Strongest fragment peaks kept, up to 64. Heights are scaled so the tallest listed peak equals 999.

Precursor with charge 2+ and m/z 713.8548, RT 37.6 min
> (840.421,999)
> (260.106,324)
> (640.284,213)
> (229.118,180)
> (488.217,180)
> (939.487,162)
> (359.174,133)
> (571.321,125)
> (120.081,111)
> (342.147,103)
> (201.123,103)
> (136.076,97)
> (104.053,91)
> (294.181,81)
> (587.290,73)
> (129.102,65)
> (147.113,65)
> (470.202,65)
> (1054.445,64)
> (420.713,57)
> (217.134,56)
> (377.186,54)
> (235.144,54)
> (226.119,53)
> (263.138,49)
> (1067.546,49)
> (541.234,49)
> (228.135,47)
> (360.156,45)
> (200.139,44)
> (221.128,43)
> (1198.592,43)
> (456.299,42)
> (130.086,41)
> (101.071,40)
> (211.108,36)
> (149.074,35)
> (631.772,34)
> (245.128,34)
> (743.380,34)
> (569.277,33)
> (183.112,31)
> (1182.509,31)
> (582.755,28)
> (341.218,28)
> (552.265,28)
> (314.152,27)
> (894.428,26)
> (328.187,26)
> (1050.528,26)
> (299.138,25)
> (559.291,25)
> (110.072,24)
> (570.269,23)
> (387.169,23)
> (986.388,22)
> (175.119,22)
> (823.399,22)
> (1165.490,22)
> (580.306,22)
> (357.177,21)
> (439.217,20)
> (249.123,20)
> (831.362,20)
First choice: EVMQVPGDDRPIA, secure, 99%
Mods: none
Chemical formula: C60H99N17O21S
Theoretical neutral mass: 1425.6922 Da
Precursor mass error: +2.0 ppm
Share of listed intensity explained: 66%
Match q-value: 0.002
From protein: Fatty acid synthase (PSYICH_LOCUS15116, A0A9P0DBQ1)
Position in protein: 495-507
Neutral mass: 1425.695 Da
Cleavage: one end was not made by the enzyme
Order not fixed by the main ion series: E1-V2, G7-D8, R10-A13
Fragment annotation: [(456.299, "y4"), (571.321, "y5 +D"), (743.380, "y7 +GD"), (840.421, "y8 +P"), (420.713, "y8^2+"), (939.487, "y9 +V"), (1067.546, "y10 +Q"), (1198.592, "y11 +M"), (229.118, "b2 +EV"), (360.156, "b3 +M"), (488.217, "b4 +Q"), (587.290, "b5 +V"), (823.399, "y8-NH3"), (1050.528, "y10-NH3"), (211.108, "b2-H2O"), (342.147, "b3-H2O"), (470.202, "b4-H2O"), (569.277, "b5-H2O"), (570.269, "b5-NH3"), (201.123, "a2"), (559.291, "a5"), (200.139, "internal QV-CO"), (228.135, "internal QV"), (260.106, "internal MQ"), (359.174, "internal VMQ"), (541.234, "internal PGDDR"), (101.071, "imm(Q)"), (104.053, "imm(M)")]

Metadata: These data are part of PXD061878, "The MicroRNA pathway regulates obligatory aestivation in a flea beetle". The sample was prepared from Psylliodes chrysocephalus. The sample: material: whole body, adult females (pool of 4). Digestion was done with trypsin. The instrument in this experiment was Q Exactive; ions were fragmented by HCD.